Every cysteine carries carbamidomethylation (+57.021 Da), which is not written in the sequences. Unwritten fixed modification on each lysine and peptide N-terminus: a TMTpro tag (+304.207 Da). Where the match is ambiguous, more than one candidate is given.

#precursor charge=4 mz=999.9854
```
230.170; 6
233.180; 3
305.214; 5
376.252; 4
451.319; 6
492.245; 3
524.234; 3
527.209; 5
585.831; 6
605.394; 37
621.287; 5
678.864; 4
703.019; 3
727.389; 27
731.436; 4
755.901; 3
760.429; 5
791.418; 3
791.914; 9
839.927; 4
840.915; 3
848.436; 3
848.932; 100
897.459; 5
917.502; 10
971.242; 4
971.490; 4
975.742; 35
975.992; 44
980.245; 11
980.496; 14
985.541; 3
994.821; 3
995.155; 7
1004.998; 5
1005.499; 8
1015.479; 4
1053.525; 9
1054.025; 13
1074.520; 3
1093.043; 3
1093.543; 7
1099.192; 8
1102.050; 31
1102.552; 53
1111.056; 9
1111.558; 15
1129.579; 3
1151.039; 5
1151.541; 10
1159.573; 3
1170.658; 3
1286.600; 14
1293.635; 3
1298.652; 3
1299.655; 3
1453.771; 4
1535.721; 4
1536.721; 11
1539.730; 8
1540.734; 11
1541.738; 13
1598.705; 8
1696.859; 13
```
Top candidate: ASASRPQPAPADGADPPPAEEPEARPDGEGS[+79.9663]PGK 90%
Modifications: phosphorylation on S31
Chemical formula: C154[13C]14H265N44[15N]4O62P
Mass error: -0.6 ppm
Share of listed intensity explained: 63%
Cleavages seen: 10 of 33
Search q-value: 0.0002
Protein: Breakpoint cluster region protein (BCR, P11274)
Position in protein: 92-125
Taxon: Homo sapiens
Residues the ladder does not order: S2-A9, P10-D12, P17-D27, G28-S31, P32-G33
Ion assignments: {"305.21": "tag ion", "376.25": "b1+", "451.32": "y1+", "492.25": "int(PPPAE)", "524.23": "int(PPAEE)", "527.21": "int(PADGAD)", "585.83": "b9++", "605.39": "y3+", "621.29": "int(PPPAEE)", "678.86": "y11-H3PO4++", "727.39": "b12++", "731.44": "y5-H3PO4+", "755.90": "b13++", "760.43": "b5-NH3+", "791.42": "b14++", "791.91": "y13-H3PO4++", "839.93": "b15-H2O++", "848.93": "b15++", "897.46": "b16++", "917.50": "y7-H3PO4+", "985.54": "b7-NH3+", "994.82": "b27+++", "995.16": "b27+++ isotope", "1005.00": "y17-H3PO4++", "1005.50": "y17-H3PO4++ isotope", "1015.48": "y7+", "1053.53": "y18-H3PO4++", "1054.03": "y18-H3PO4++ isotope", "1102.05": "y19-H3PO4++", "1102.55": "y19-H3PO4++ isotope", "1129.58": "y9-H3PO4+", "1151.04": "y19++", "1151.54": "y19++ isotope", "1159.57": "y20-H3PO4++", "1170.66": "b9+", "1453.77": "b12+", "1696.86": "b15+"}

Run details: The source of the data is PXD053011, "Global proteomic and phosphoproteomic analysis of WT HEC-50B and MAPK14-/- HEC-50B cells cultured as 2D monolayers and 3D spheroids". Material from Homo sapiens was analysed. Recorded for this sample: strain: HEC-50B; material: cells; time: 12 days culture; extract: phosphopeptides (Fe-NTA enrichment); mixed conditions: wild type and MAPK14 knockout, 2D monolayer and 3D spheroid; fraction: 4. Proteolysis: trypsin. Spectra were acquired by HCD fragmentation; the instrument was Orbitrap Exploris 480.